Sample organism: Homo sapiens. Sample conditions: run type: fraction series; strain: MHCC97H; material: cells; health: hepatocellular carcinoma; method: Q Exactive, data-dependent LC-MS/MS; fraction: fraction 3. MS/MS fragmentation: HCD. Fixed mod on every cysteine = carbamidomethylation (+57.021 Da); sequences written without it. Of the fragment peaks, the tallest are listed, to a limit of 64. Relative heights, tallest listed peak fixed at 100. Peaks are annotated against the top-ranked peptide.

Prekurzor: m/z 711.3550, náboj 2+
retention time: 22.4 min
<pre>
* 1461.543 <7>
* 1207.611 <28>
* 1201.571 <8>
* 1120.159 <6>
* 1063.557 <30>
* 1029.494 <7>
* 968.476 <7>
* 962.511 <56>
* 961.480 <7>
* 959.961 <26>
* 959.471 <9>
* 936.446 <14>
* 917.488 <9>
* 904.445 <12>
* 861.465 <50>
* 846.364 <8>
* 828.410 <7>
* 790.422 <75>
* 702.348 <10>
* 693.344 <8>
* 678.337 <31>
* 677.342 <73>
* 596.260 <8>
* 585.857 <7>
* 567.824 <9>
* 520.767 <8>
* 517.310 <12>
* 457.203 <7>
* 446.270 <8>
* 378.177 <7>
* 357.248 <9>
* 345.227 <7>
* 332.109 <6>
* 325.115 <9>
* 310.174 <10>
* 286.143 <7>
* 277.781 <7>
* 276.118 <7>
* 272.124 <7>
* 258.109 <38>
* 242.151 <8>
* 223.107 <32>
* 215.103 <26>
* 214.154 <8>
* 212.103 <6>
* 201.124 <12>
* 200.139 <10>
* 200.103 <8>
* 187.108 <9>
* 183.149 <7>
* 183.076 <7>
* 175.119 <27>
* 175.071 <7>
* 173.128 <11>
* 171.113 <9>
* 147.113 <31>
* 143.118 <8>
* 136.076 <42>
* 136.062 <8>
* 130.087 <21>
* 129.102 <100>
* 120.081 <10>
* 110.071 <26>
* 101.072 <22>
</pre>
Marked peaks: 790.422: y7; 677.342: y6; 962.511: y9; 861.465: y8; 1063.557: y10; 1207.611: y12; 175.119: y1; 215.103: b2; 517.310: y5; 702.348: parent-H2O(2+); 187.108: a2; 446.270: y4; 272.124: b3; 345.227: y3
Sequence: VN(deam)GSTTAICATGLR 99%
Modifications: deamidation on N2 | Elemental formula: C57H100N18O22S | Monoisotopic mass: 1420.6980 Da | Matched intensity: 37% | Bonds covered: 11 of 13 | Protein: Ubiquitin carboxyl-terminal hydrolase 3 (USP3, Q9Y6I4) | Protein's organism: Homo sapiens | Order not fixed by the main ion series: V1-N2, G12-L13